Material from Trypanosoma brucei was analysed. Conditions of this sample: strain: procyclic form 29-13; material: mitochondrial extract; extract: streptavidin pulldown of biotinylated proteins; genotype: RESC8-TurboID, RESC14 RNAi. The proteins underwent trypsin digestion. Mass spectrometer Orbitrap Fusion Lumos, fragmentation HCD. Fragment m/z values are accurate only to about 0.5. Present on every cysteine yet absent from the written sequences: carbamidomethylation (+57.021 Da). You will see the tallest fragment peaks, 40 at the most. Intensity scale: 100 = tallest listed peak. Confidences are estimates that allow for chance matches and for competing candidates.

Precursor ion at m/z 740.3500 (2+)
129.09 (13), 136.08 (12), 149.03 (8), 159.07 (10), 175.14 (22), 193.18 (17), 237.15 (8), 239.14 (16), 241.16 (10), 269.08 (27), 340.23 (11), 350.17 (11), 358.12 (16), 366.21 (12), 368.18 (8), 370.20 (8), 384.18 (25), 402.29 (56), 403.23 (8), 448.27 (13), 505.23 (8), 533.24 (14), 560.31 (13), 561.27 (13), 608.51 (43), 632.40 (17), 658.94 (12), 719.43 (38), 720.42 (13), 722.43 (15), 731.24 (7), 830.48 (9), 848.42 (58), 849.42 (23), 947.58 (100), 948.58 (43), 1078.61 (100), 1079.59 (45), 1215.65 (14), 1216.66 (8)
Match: YTHMVESALGSER (99%)
Mods: none
Precursor error: +2.1 ppm
Matched intensity: 75%
Cleavages seen: 8 of 12
Order not shown by the fragments: V5-E6, S7-A8, G10-E12
Annotated peaks:
175.14: y1 +R
448.27: y4 +GSE
561.27: y5 +L
719.43: y7 +SA
947.58: y9 +VE
1078.61: y10 +M
1215.65: y11 +H
608.51: y11++
658.94: y12++ +T
402.29: b3 +YTH
533.24: b4 +M
384.18: b3-H2O
237.15: a2
505.23: a4
632.40: y6 or b5
830.48: y8-H2O or b7-H2O
848.42: y8 or b7
731.24: p-H2O++
403.23: b3 M+1
720.42: y7 M+1
948.58: y9 M+1
1079.59: y10 M+1
1216.66: y11 M+1